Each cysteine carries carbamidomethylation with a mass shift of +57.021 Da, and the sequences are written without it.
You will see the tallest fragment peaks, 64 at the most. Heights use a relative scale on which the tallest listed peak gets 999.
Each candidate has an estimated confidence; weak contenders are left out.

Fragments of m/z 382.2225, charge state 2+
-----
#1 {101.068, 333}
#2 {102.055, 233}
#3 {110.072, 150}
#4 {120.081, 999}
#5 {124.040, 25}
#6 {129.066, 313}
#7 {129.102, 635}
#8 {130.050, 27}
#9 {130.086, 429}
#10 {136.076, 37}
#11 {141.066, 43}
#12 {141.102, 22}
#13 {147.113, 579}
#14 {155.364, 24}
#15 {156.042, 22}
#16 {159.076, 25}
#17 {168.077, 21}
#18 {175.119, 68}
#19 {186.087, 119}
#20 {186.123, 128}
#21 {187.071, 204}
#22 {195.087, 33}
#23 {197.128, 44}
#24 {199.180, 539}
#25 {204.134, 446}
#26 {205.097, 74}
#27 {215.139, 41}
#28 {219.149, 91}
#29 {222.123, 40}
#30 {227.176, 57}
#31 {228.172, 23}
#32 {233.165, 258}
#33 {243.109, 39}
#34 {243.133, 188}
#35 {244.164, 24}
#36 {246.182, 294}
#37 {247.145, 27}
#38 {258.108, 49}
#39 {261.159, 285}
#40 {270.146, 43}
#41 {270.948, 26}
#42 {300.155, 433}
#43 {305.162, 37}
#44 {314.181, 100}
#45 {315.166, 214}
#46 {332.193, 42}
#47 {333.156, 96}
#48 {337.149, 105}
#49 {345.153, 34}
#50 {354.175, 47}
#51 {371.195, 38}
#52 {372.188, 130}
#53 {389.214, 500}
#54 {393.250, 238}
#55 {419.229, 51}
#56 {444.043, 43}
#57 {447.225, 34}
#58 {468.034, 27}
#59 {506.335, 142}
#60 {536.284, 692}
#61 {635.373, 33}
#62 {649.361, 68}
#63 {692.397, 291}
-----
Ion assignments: 102.06 -> imm. E | 120.08 -> imm. F | 129.07 -> b2 | 129.10 -> y1-H2O | 130.09 -> y1-NH3 | 147.11 -> y1 | 228.17 -> y2-H2O | 246.18 -> y2 | 258.11 -> b3 | 300.16 -> int(GEL) | 371.20 -> b4 | 393.25 -> y3 | 447.23 -> int(GELF) | 506.34 -> y4 | 635.37 -> y5 | 692.40 -> y6
Plausible peptides:
- AGELFVK 99%
PTMs: none | Elemental formula: C36H58N8O10 | Theoretical neutral mass: 762.4276 Da | Mass error: +3.7 ppm | Explained intensity: 46% | Backbone bonds with an ion: 6 of 6 | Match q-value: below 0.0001 | Protein match: OmpA family protein (FUT82_08765, A0A0B7GWQ9) | Position in protein: 134-140 | Precursor neutral mass: 762.430 Da | Stretches of unproven order: none

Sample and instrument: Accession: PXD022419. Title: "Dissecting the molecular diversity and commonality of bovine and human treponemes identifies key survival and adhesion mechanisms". The proteins were cleaved with trypsin. Run on Q Exactive.